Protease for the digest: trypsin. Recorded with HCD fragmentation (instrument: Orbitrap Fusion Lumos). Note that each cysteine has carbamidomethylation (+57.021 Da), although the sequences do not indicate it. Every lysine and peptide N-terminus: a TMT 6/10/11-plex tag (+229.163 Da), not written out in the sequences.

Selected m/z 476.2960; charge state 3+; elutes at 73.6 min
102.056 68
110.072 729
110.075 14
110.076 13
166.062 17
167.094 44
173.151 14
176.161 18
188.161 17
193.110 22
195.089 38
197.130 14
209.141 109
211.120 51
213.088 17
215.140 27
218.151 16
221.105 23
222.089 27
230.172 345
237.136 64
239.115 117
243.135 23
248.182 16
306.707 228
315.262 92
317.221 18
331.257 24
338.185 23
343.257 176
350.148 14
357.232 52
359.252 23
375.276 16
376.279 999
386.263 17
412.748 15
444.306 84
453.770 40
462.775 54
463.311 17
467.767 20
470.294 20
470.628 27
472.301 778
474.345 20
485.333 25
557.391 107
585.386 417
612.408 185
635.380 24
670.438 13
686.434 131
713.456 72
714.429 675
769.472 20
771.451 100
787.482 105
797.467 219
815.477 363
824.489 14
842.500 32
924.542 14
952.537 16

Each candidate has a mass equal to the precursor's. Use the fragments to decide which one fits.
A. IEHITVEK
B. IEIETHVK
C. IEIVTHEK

Candidate B. Matched b and y ions: 3 for A, 12 for B and 5 for C.

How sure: 0.99
Marked peaks: [(376.279, "y1"), (612.408, "y3"), (306.707, "y3^2+"), (713.456, "y4"), (357.232, "y4^2+"), (842.500, "y5"), (343.257, "b1"), (472.301, "b2"), (585.386, "b3"), (714.429, "b4"), (815.477, "b5"), (952.537, "b6"), (359.252, "y1-17"), (824.489, "y5-18"), (412.748, "y5-18^2+"), (797.467, "b5-18"), (467.767, "b6-18^2+"), (315.262, "a1"), (444.306, "a2"), (557.391, "a3"), (686.434, "a4"), (787.482, "a5"), (924.542, "a6"), (470.294, "parent-18^3+"), (209.141, "HV-28 internal"), (211.120, "TH-28 internal"), (215.140, "EI-28 internal"), (221.105, "TH-18 internal"), (237.136, "HV internal"), (239.115, "TH internal"), (243.135, "EI internal"), (338.185, "THV internal"), (102.056, "imm(E)"), (110.072, "imm(H)"), (230.172, "tag ion"), (470.628, "parent-18^3+ iso1")]